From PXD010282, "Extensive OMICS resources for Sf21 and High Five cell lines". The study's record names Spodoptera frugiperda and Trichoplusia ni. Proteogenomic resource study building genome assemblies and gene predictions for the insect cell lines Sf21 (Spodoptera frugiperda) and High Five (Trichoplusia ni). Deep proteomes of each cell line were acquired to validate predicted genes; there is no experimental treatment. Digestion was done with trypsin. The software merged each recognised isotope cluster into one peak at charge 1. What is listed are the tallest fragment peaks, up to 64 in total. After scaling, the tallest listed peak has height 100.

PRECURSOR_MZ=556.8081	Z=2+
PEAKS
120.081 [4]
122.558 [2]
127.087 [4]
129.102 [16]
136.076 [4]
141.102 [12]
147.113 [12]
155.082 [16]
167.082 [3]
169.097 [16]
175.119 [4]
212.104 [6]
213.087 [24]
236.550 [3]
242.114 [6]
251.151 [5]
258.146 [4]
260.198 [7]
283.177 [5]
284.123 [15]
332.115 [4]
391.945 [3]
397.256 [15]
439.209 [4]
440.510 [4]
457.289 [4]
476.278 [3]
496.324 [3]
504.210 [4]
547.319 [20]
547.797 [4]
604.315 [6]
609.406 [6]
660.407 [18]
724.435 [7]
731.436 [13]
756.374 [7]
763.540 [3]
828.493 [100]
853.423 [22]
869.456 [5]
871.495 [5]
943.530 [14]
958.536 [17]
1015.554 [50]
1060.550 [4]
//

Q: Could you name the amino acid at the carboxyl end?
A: K (lysine).

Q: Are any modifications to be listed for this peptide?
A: Negative.

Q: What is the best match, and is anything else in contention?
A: PGSFDIVHIK 0.99

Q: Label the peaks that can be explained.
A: 147.113 y1; 260.198 y2; 397.256 y3; 496.324 y4; 609.406 y5; 724.435 y6; 871.495 y7; 958.536 y8; 1015.554 y9; 155.082 b2; 242.114 b3; 504.210 b5; 853.423 b8; 129.102 y1-H2O; 127.087 a2; 120.081 imm(F)

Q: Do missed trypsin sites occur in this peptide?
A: Count: 0.